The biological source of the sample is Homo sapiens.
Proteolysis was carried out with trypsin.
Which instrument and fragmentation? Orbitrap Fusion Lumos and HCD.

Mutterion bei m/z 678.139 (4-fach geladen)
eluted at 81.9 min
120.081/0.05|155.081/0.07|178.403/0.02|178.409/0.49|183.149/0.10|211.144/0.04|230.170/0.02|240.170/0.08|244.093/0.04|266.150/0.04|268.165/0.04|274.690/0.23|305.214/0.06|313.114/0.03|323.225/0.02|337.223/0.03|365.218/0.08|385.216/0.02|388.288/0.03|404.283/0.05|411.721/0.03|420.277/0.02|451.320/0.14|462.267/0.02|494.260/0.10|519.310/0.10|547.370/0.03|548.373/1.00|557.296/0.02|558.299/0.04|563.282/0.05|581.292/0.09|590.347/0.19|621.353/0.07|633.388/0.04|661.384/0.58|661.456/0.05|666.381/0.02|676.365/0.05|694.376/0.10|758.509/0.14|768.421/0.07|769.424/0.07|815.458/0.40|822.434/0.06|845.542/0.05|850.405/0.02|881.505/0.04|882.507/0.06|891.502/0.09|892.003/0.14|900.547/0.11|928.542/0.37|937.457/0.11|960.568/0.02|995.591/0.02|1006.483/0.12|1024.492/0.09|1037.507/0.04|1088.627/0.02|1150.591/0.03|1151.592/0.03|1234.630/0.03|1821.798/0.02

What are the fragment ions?
451.32 is y(1), 548.37 is y(2), 274.69 is y(2)++, 661.46 is y(3), 758.51 is y(4), 845.54 is y(5), 960.57 is y(6), 1088.63 is y(7), 891.50 is y(14)++, 404.28 is b(1), 519.31 is b(2), 590.35 is b(3), 661.38 is b(4), 815.46 is b(6), 928.54 is b(7), 633.39 is a(4), 900.55 is a(7), 155.08 is int. PG, 183.15 is int. IP-CO, 211.14 is int. IP, 244.09 is int. QD, 266.15 is int. PPA, 268.17 is int. PGI, 365.22 is int. PGIP, 494.26 is int. PPAVE, 581.29 is int. PPAVES, 305.21 is tag ion, 892.00 is y(14)++ isotope

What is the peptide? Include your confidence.
[TMTpro]-VDAAPGIPPAVESIQDSPLPK[TMTpro]
Est. probability: 99%

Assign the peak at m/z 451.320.
m/z 451.320: y(1), the last residue (K), charge 1+.